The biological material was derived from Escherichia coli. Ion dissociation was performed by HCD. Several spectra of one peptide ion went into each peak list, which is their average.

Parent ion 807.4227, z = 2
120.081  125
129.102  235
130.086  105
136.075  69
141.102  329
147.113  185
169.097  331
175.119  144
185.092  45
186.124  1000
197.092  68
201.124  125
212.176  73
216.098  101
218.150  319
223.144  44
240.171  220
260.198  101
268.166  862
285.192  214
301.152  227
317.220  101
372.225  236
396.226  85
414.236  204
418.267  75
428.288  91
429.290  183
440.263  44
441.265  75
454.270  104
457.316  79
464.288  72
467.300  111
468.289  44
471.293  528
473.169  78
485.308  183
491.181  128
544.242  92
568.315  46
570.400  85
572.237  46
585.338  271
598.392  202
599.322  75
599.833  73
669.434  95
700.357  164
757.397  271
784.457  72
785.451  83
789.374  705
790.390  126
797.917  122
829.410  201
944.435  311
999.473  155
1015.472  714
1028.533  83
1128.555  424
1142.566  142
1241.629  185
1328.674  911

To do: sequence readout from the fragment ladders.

Precursor record: m/z 807.4227 | charge 2+ | neutral mass 1612.831 Da.

y ions read from the C-terminal end; the starting point is water plus a proton (19.018):
y1 147.113: +128.095 = K
y2 260.198: +113.085 = L/I
y4 471.293: +211.095 = a gap that fits N + P (order open)
y5 585.338: +114.045 = N
y6 700.357: +115.019 = D
y7 829.410: +129.053 = E
y8 944.435: +115.025 = D
y9 1015.472: +71.037 = A
y10 1128.555: +113.083 = L/I
y11 1241.629: +113.074 = L/I
y12 1328.674: +87.045 = S
Remainder from the last y ion to MH+: 285.16 = a gap that fits V + W (order open)

What the steps support is [285.16]SLLADEDN[211.095]LK; they leave the rest open. Leu and Ile weigh the same, so both are written L.

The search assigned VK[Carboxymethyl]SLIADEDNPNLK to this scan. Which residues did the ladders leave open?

- VK[Carboxymethyl]: calculated 285.169, observed 285.16
- PN: calculated 211.096, observed 211.095
Calculated mass 1612.831 Da; observed 1612.831 Da.

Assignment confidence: almost certain
Matched peaks:
1328.674	y12
268.166	b2-H2O
1015.472	y9
471.293	y4
1128.555	y10
944.435	y8
585.338	y5
129.102	y1-H2O
829.410	y7
147.113	y1
1241.629	y11
700.357	y6
201.124	internal SL
130.086	y1-NH3
454.270	y4-NH3
260.198	y2
785.451	b7
568.315	y5-NH3
468.289	b4-H2O